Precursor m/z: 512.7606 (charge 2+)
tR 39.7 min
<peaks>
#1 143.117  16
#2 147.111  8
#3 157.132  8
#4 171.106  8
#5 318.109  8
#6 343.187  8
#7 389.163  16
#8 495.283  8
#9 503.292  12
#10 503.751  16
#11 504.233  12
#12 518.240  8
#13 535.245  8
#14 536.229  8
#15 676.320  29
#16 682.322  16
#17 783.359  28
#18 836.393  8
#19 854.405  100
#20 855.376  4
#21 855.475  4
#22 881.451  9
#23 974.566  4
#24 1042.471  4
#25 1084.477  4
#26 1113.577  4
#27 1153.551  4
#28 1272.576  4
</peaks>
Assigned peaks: 854.41 (y7); 783.36 (y6); 682.32 (y5); 143.12 (a2); 503.75 (precursor-18(2+)); 504.23 (precursor-17(2+)); 171.11 (b2); 343.19 (b4); 518.24 (y4-17); 535.25 (y4); 147.11 (y1); 836.39 (y7-18)
What it could be:
  GLATFC[+57.0215]LDK (99%)
Calculated mass: 1023.5059 Da
Error: +0.7 ppm
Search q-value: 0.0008
Precursor neutral mass: 1023.507 Da

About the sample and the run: Digest: trypsin.